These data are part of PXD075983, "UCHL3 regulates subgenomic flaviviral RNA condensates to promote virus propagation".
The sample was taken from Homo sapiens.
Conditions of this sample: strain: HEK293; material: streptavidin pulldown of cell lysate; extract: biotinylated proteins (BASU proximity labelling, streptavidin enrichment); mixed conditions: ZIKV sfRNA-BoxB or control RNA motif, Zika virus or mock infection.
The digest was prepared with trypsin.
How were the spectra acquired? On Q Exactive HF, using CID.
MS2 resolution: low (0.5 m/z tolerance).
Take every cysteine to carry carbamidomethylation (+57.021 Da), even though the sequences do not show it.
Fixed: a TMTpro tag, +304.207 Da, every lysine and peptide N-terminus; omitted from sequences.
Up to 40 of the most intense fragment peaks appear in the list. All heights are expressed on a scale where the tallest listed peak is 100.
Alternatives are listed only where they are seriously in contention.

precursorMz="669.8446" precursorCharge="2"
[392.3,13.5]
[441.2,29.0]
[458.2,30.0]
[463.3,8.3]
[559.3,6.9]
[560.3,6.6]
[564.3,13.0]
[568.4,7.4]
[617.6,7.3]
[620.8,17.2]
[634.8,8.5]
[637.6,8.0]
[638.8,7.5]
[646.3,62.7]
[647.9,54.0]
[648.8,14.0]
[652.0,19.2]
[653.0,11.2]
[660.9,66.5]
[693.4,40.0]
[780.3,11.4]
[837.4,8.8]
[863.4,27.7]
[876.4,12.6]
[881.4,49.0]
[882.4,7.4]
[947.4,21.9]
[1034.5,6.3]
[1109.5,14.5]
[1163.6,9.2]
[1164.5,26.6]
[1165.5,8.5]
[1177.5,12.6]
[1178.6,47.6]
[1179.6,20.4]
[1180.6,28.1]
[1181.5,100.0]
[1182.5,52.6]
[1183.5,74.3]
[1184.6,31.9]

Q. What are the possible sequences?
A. SATESTPGER - near certain

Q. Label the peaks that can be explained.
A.
b1	392.3
y4-NH3	441.2
y4	458.2
b2	463.3
y5	559.3
b3	564.3
y6	646.3
prec-H2O++	660.9
b4	693.4
b5	780.3
b6-H2O	863.4
y8	876.4
b6	881.4
b6 isotope	882.4
y9	947.4
b9	1164.5
b9 isotope	1165.5